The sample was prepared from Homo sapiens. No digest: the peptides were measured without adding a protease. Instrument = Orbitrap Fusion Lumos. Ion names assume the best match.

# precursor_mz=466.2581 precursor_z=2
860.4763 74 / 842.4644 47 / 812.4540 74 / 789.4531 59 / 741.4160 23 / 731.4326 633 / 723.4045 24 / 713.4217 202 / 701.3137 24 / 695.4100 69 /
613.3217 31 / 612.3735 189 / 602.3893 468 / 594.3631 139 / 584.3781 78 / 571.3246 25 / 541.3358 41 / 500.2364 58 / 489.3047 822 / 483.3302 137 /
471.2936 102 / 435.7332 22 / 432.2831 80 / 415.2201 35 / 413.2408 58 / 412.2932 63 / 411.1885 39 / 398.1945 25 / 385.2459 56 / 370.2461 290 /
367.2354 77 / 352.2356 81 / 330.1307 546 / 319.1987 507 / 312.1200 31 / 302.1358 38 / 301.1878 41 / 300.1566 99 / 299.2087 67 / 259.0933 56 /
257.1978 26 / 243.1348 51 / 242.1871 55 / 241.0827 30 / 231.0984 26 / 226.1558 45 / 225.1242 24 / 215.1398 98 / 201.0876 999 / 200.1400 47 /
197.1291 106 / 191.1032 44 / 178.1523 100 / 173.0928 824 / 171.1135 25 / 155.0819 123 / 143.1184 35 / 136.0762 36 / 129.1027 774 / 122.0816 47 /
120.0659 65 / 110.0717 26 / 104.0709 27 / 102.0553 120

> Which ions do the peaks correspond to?
y(1) (120.0659); y(2) (191.1032); y(3) (319.1987); y(4) (432.2831); y(5) (489.3047); y(6) (602.3893); y(7) (731.4326); y(8) (860.4763); b(2) (201.0876); b(3) (330.1307); b(5) (500.2364); b(6) (613.3217); b(7) (741.4160); b(8) (812.4540); y(1)-H2O (102.0553); y(3)-H2O (301.1878); y(5)-H2O (471.2936); y(6)-H2O (584.3781); y(7)-H2O (713.4217); y(8)-H2O (842.4644); b(3)-H2O (312.1200); b(7)-H2O (723.4045); a(2) (173.0928); a(3) (302.1358); int. IG-CO (143.1184); int. IG (171.1135); int. KA (200.1400); int. EI-CO (215.1398); int. EI-H2O (225.1242); int. EE-CO (231.0984); int. EE-H2O (241.0827); int. IK (242.1871); int. EI (243.1348); int. EE (259.0933); int. GIK (299.2087); int. EIG (300.1566); int. GIKA (370.2461); int. IGIK (412.2932); int. EIGI (413.2408)

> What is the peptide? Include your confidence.
AEEIGIKAT, confident

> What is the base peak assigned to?
For m/z 201.0876, the assignment is b(2): the first 2 residues (AE), charge 1+.

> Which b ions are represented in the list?
b2, b3, b5, b6, b7 and b8.